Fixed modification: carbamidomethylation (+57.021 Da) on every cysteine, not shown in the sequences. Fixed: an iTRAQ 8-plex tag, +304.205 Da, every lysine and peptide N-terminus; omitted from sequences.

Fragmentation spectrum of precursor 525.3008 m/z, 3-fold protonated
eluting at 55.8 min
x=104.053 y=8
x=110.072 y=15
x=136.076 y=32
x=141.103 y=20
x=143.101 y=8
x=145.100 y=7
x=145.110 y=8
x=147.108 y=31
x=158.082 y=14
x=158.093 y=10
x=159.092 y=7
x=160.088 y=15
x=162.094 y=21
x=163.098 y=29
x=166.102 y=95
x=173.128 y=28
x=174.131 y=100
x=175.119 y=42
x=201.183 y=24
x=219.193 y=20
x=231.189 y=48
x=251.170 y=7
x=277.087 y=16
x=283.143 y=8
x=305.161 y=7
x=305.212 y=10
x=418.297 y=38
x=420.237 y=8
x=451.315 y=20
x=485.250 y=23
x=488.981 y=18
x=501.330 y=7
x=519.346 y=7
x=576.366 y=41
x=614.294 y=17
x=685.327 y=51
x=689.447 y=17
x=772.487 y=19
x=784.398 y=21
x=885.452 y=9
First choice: LTGLTVAEYFR
Assignment confidence: 0.99
Modified residues: only the fixed ones; Formula: C66[13C]7H116N17[15N]O20; Monoisotopic mass: 1572.8818 Da; Error: -0.8 ppm; Explained intensity: 38%; Backbone bonds with an ion: 9 of 10; Precursor neutral mass: 1572.881 Da; Termini: one end was not made by the enzyme; Order not shown by the fragments: Y9-F10
Assignments: 136.076: immonium Y; 158.093: y1-17; 175.119: y1; 305.161: y2-17; 305.212: tag ion; 418.297: b1; 485.250: y3; 501.330: b2-18; 519.346: b2; 576.366: b3; 614.294: y4; 685.327: y5; 689.447: b4; 772.487: b5-18; 784.398: y6; 885.452: y7

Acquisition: Peptides were generated by digestion with trypsin. The mass spectrometer used for acquisition was Q Exactive.